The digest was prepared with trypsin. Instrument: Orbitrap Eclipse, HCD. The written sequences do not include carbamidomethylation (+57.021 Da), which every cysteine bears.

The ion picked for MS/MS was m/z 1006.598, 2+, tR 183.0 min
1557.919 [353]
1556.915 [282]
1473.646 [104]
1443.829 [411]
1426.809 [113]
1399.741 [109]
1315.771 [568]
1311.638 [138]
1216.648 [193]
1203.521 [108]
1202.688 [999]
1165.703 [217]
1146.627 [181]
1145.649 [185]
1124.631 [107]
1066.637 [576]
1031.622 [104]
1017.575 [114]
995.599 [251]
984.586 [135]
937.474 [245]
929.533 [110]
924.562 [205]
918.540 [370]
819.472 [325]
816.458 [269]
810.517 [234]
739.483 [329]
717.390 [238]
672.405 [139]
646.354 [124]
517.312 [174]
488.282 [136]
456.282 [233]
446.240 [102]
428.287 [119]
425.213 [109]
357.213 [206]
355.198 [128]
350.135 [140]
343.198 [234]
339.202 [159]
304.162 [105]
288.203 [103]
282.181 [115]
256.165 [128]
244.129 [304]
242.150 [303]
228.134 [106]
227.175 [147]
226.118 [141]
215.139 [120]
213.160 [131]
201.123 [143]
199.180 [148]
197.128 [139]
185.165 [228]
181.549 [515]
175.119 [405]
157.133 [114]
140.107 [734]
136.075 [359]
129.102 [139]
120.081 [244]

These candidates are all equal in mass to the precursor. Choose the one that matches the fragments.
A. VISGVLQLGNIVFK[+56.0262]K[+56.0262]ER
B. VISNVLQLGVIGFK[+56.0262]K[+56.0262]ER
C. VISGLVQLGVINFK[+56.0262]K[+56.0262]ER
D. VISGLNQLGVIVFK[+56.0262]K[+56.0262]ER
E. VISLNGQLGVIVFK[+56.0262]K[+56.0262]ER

A, i.e. VISGVLQLGNIVFK[+56.0262]K[+56.0262]ER.

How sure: 0.90
Ions assigned: immonium F 120.08 | y1 175.12 | a2 185.17 | b2 213.16 | int. SGV-H2O 226.12 | int. SGV 244.13 | b3-H2O 282.18 | y2 304.16 | b4-H2O 339.20 | b4 357.21 | a5 428.29 | b5 456.28 | y3 488.28 | y4 672.41 | y5 819.47 | y6 918.54 | y7 1031.62 | y9 1202.69 | y10 1315.77 | y11-NH3 1426.81 | y11 1443.83 | y12 1556.92 | y12 iso1 1557.92